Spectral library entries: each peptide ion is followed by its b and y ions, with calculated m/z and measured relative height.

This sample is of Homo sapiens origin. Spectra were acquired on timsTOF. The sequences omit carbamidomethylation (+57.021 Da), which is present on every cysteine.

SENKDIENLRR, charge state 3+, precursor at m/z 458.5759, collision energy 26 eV
217.082 57 b2
279.677 40 y4++
331.125 11 b3
344.198 29 y5++
400.741 54 y6++
458.254 50 y7++
459.220 21 b4
522.301 77 y8++
558.347 27 y4
574.247 20 b5
579.323 100 y9++
600.304 36 b10++
643.844 69 y10++
687.331 23 b6
687.390 25 y5
800.474 26 y6
816.373 29 b7
915.501 28 y7

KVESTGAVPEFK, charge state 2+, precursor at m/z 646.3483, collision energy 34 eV
294.181 63 y2
357.213 89 b3
520.277 38 y4
545.293 100 b5
602.314 48 b6
619.345 31 y5
673.352 70 b7
747.404 67 y7
772.420 57 b8
935.483 98 y9
998.515 48 b10
1064.526 50 y10
1145.584 39 b11
1163.594 83 y11

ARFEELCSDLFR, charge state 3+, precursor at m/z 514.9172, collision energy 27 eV
252.632 46 b4++
317.153 25 b5++
322.187 8 y2
373.695 41 b6++
375.214 23 b3
399.184 36 y6++
435.271 81 y3
455.726 21 y7++
504.257 54 b4
550.298 91 y4
554.740 34 b9++
633.299 100 b5
637.330 50 y5
746.383 67 b6
797.361 67 y6
906.414 16 b7
910.445 24 y7
1039.488 22 y8
1108.473 17 b9

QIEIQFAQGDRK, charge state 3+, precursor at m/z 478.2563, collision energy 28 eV
238.135 29 y4++
242.150 10 b2
303.214 35 y2
337.683 51 y6++
371.193 31 b3
411.217 24 y7++
418.241 32 y3
475.246 26 y8++
475.262 46 y4
484.277 29 b4
531.788 46 y9++
596.309 46 y10++
603.321 100 y5
612.335 40 b5
674.358 55 y6
759.404 28 b6
821.426 44 y7
830.441 18 b7
949.485 20 y8

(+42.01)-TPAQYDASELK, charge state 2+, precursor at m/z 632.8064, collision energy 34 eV
260.197 100 y2
389.239 86 y3
547.309 64 y5
603.277 57 b5
662.336 42 y6
789.341 76 b7
825.399 83 y7
953.457 60 y8
1005.416 60 b9
1024.495 39 y9
1121.547 40 y10